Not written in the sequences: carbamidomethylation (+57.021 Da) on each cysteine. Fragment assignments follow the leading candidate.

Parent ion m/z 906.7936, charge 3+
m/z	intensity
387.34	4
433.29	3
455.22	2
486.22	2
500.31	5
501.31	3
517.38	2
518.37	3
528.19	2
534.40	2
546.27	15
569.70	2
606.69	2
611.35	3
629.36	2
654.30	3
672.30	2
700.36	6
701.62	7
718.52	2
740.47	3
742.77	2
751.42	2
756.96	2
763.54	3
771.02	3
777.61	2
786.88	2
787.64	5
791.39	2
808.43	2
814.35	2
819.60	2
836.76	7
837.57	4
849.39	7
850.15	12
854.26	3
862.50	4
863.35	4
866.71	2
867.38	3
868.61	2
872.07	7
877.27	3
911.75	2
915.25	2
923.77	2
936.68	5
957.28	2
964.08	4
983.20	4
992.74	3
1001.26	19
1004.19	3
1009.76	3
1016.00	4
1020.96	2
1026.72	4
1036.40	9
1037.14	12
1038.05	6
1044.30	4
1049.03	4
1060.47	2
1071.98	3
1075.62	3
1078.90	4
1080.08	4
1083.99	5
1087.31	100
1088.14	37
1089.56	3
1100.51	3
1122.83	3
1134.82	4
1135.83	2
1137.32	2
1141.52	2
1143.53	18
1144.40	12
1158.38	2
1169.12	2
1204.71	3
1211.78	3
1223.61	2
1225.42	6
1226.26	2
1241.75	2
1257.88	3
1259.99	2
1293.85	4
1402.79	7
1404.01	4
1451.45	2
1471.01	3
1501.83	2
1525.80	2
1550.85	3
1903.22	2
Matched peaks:
mz,ion
433.29,b4
546.27,b5
629.36,b6-H2O
718.52,b7
740.47,b14²⁺
751.42,y12²⁺
872.07,y15²⁺
1001.26,y17²⁺ or b19-H2O²⁺
1036.40,y18²⁺
1087.31,y19²⁺
1143.53,y20²⁺
1402.79,y11
1501.83,y12
First choice: DGPYITAEEAVAVYTTTVHWLESR(+10)
Assignment confidence: 99%
Error: +13.9 ppm; From protein: Pre-mRNA-processing-splicing factor 8 (Prpf8, Q99PV0); Residues: 797-820; Organism: Mus musculus

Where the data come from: Species: Mus musculus. The proteins had been digested by trypsin. Note that the data were acquired on LTQ Orbitrap Velos with CID fragmentation. Low-resolution MS/MS; allow 0.5 m/z on fragment masses.